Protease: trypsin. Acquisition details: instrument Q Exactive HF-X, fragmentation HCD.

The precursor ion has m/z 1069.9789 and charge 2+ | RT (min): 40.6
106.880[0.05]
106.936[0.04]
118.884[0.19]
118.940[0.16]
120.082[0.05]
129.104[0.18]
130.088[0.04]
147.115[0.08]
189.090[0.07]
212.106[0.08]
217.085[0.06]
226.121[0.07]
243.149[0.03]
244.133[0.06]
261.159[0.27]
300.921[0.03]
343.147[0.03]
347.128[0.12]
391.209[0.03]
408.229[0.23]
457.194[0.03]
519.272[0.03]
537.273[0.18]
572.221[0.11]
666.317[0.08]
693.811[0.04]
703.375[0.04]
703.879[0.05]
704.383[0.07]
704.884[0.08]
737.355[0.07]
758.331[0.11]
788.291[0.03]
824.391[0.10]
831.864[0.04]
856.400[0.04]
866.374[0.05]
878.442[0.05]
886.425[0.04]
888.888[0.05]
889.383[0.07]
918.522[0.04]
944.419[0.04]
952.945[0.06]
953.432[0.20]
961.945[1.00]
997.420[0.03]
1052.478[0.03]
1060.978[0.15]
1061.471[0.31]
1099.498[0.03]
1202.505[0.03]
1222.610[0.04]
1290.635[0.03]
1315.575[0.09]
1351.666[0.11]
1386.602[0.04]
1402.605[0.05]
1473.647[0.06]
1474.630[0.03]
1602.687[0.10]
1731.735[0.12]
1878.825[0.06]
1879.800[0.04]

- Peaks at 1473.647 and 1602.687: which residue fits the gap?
  Observed difference: 129.040. Matching residue: glutamate (E). Residue mass: 129.043.

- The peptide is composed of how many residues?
  Peptide length = 18 residues.

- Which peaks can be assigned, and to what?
  y1 147.115, y2 261.159, y3 408.229, y4 537.273, y5 666.317, y6 737.355, y7 824.391, y11 1351.666, y14++ 856.400, y16++ 961.945, b2 217.085, b7 788.291, b11 1315.575, b12 1402.605, b13 1473.647, b14 1602.687, b15 1731.735, b15++ 866.374, y1-H2O 129.104, y1-NH3 130.088, y2-H2O 243.149, y2-NH3 244.133, y16-H2O++ 952.945, y16-NH3++ 953.432, a2 189.090, prec-H2O++ 1060.978, prec-NH3++ 1061.471, internal PN 212.106, internal PNM 343.147, internal PNMN 457.194, internal PNMND 572.221, imm. F 120.082

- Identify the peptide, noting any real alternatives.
  SEPNMNDERELSAEEFNK [high, 99%]

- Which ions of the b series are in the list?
  b2, b7, b11, b12, b13, b14 and b15.

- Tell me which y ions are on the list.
  y1, y2, y3, y4, y5, y6, y7, y11, y14 and y16.